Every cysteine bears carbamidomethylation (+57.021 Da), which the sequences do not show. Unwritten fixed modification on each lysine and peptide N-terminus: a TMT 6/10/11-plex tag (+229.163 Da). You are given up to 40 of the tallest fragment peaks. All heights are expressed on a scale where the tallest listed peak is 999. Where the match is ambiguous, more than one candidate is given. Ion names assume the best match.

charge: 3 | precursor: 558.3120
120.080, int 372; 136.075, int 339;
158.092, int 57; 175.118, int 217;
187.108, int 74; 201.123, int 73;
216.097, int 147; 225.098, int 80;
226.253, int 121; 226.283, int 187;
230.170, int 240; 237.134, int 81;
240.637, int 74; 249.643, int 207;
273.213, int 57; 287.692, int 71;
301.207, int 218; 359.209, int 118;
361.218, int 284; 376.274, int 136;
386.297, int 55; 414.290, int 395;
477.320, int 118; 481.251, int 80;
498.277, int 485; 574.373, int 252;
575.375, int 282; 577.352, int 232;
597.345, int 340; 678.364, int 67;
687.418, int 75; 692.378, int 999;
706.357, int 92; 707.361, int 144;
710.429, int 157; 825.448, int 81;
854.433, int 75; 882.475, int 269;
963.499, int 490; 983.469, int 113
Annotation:
* 175.118 = y1 +R
* 361.218 = y3 +SV
* 498.277 = y4 +H
* 249.643 = y4²⁺
* 597.345 = y5 +V
* 710.429 = y6 +I
* 825.448 = y7 +D
* 882.475 = y8 +G
* 301.207 = b1 +A
* 414.290 = b2 +L
* 577.352 = b3 +Y
* 692.378 = b4 +D
* 963.499 = b7 +VGD
* 158.092 = y1-NH3
* 481.251 = y4-NH3
* 240.637 = y4-H2O²⁺
* 273.213 = a1
* 386.297 = a2
* 187.108 = int(SV)
* 225.098 = int(HS)
* 237.134 = int(VH)
* 136.075 = Y immonium
* 230.170 = cleaved tag
ID: ALYDVGDIVHSVR (99%)
Modifications: only the fixed ones
Calculated monoisotopic mass: 1671.9147 Da
Explained intensity: 69%
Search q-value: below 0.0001

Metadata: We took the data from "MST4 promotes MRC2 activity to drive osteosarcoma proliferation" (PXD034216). The sample was obtained from Homo sapiens. The protease here was trypsin. Fragment spectra were generated by HCD and measured on Orbitrap Fusion.